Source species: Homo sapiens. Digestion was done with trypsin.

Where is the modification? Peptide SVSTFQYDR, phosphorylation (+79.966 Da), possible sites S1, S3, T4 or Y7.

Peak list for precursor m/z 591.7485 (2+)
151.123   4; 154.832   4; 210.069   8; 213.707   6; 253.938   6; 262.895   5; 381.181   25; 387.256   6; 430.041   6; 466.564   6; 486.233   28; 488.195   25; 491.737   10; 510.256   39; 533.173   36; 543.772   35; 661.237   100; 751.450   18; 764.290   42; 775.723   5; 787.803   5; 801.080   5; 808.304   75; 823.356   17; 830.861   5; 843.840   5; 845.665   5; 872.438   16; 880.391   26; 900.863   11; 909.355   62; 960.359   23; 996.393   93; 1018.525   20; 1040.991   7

The site is Y7, that is, SVSTFQY[Phospho]DR. The site that agrees with y3 at 533.173, y4 at 661.237 and y5 at 808.304 is Y7 and not T4. There is a fit between y4 at 661.237, y5 at 808.304 and y6 at 909.355 and Y7, and none between y4 at 661.237, y5 at 808.304 and y6 at 909.355 and S3. Judged by y4 at 661.237, y5 at 808.304 and y7 at 996.393, the fit is to Y7 and not to S1.

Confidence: 99%
Annotated peaks: 533.173 [y3], 661.237 [y4], 808.304 [y5], 909.355 [y6], 996.393 [y7]